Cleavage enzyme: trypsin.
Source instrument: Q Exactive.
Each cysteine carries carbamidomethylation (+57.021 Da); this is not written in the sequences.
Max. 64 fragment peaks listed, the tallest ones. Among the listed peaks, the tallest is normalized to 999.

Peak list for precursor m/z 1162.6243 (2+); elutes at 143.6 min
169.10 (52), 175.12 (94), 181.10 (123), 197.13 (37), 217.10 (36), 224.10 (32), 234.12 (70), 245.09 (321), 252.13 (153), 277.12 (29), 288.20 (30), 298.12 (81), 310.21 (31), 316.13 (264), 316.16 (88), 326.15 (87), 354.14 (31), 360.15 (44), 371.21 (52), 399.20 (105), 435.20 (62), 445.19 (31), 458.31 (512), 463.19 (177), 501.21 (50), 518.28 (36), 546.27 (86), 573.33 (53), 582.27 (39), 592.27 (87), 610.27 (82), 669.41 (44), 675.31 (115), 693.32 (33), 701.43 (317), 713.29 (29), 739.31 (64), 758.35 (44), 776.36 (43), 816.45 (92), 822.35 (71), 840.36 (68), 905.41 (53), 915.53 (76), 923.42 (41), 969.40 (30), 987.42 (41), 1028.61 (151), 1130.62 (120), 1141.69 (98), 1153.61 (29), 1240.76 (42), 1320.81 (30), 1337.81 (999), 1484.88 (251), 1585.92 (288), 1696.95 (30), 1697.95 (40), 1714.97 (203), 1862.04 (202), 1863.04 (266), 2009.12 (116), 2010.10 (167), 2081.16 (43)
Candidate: M(ox)PAFFETFPVILVDKDGIIR, 99%
PTMs: oxidation on M1
Molecular formula: C110H170N24O29S
Error: +2.3 ppm
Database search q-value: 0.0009
Neutral mass: 2323.234 Da
Marked peaks:
y12+: 1337.81
y4+: 458.31
b2+: 245.09
y6+: 701.43
y14+: 1585.92
y16+ isotope: 1863.04
b3+: 316.13
y13+: 1484.88
y15+: 1714.97
y16+: 1862.04
b4+: 463.19
b3-CH4SO+: 252.13
y9+: 1028.61
b2-CH4SO+: 181.10
parent-CH4SO++: 1130.62
y17+: 2009.12
b6-CH4SO+: 675.31
b4-CH4SO+: 399.20
y10+: 1141.69
y1+: 175.12
y7+: 816.45
int(PAF): 316.16
int(PAFFE): 592.27
b5-CH4SO+: 546.27
b5+: 610.27
b3-H2O+: 298.12
y8+: 915.53
b7-H2O+: 822.35
b7+: 840.36
b6+: 739.31
y5+: 573.33
int(PA): 169.10
y12++: 669.41
b7-CH4SO+: 776.36
y11+: 1240.76
b8+: 987.42
b8-CH4SO+: 923.42
y15-NH3+: 1697.95
a5+: 582.27
int(PV): 197.13
a2+: 217.10
int(PAFFET): 693.32
int(PVI): 310.21
b4-H2O+: 445.19
y2+: 288.20
y15-H2O+: 1696.95
int(FE): 277.12
parent-H2O++: 1153.61